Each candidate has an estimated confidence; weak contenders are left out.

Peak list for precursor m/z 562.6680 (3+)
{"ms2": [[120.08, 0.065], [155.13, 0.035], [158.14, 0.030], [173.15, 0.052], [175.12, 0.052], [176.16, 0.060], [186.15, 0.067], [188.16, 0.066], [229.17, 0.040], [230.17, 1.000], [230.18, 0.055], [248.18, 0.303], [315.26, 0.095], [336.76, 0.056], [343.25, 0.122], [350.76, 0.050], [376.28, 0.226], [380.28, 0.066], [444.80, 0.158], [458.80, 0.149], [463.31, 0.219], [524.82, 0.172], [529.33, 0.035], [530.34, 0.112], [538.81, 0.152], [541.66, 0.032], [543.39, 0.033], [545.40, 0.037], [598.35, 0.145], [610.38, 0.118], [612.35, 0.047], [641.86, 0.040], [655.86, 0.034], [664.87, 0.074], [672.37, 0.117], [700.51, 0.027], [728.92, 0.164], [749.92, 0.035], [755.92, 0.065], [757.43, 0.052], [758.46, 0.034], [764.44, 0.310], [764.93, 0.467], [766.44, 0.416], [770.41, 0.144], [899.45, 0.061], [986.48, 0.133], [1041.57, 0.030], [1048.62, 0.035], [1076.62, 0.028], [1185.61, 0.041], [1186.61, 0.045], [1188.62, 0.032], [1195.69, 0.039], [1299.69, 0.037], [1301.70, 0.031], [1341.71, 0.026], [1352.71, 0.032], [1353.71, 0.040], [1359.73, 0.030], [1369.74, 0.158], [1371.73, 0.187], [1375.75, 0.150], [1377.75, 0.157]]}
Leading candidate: (tmt)-LK(tmt)SEC(cam)FSK(tmt)
ID confidence: high
Monoisotopic mass: 1684.9791 Da
Error: +1.8 ppm
Matched intensity: 40%
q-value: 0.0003
Protein match: Attractin (Atrn, Q99J86)
Location: 692-699
Protein's organism: Rattus norvegicus
Observed mass: 1684.982 Da
Assignments:
F immonium: 120.08
cleaved tag: 230.17
a1: 315.26
b1: 343.25
b2(2+): 350.76
y1: 376.28
b4(2+): 458.80
y2: 463.31
b5(2+): 538.81
y3: 610.38
b6(2+): 612.35
b7(2+): 655.86
y7(2+): 672.37
b2: 700.51
y4: 770.41
y5: 899.45
y6: 986.48
a5: 1048.62
b5: 1076.62

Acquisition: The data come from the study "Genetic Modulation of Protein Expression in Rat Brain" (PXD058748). Organism(s): Rattus norvegicus. The sample: material: whole brain. The sample was digested using trypsin. The measurements used Orbitrap Fusion as the mass spectrometer and HCD for fragmentation.